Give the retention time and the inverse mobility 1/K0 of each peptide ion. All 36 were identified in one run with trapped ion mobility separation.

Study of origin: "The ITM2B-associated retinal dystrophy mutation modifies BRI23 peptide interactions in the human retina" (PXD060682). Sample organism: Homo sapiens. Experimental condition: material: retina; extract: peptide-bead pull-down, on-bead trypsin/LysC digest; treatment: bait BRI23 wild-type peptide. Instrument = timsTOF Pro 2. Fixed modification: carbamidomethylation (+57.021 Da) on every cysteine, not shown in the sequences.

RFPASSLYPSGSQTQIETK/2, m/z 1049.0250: 23.0 min, 1/K0 1.215
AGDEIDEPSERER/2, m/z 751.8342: 8.4 min, 1/K0 0.979
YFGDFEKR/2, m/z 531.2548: 16.7 min, 1/K0 0.878
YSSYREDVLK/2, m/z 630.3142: 13.3 min, 1/K0 0.936
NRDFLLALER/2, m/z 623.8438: 32.0 min, 1/K0 0.945
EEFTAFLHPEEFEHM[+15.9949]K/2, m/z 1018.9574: 35.3 min, 1/K0 1.185
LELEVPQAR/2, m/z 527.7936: 24.6 min, 1/K0 0.863
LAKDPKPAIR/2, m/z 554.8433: 6.8 min, 1/K0 0.888
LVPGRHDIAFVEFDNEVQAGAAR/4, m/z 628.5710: 31.5 min, 1/K0 0.928
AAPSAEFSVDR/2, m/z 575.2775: 16.7 min, 1/K0 0.883
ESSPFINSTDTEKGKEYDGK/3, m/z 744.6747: 14.0 min, 1/K0 0.979
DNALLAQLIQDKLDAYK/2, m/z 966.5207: 42.2 min, 1/K0 1.228
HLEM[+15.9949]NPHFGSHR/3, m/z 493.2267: 7.0 min, 1/K0 0.773
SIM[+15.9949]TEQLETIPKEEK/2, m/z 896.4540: 25.2 min, 1/K0 1.177
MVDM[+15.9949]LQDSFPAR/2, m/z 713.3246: 31.9 min, 1/K0 0.985
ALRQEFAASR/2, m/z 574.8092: 10.5 min, 1/K0 0.912
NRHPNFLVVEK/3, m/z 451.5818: 15.6 min, 1/K0 0.830
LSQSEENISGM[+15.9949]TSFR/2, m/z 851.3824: 17.2 min, 1/K0 1.066
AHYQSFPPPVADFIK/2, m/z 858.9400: 35.6 min, 1/K0 1.101
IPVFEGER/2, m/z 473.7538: 19.9 min, 1/K0 0.818
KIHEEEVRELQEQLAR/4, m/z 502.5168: 22.3 min, 1/K0 0.831
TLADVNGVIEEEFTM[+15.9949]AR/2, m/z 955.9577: 40.0 min, 1/K0 1.159
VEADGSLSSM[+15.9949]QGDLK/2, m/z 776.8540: 21.7 min, 1/K0 1.020
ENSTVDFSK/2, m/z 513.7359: 11.0 min, 1/K0 0.829
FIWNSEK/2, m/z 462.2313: 23.1 min, 1/K0 0.796
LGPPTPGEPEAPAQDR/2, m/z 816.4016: 16.8 min, 1/K0 1.040
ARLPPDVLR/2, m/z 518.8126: 17.8 min, 1/K0 0.868
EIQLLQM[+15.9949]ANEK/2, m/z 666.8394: 31.8 min, 1/K0 0.955
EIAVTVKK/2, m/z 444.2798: 9.4 min, 1/K0 0.787
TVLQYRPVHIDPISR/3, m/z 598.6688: 25.1 min, 1/K0 0.878
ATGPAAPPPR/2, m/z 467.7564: 7.5 min, 1/K0 0.768
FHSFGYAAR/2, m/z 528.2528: 14.6 min, 1/K0 0.870
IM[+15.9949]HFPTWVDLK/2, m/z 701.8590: 33.2 min, 1/K0 1.012
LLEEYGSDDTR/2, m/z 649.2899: 14.4 min, 1/K0 0.942
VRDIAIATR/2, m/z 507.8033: 11.7 min, 1/K0 0.850
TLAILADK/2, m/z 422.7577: 23.6 min, 1/K0 0.773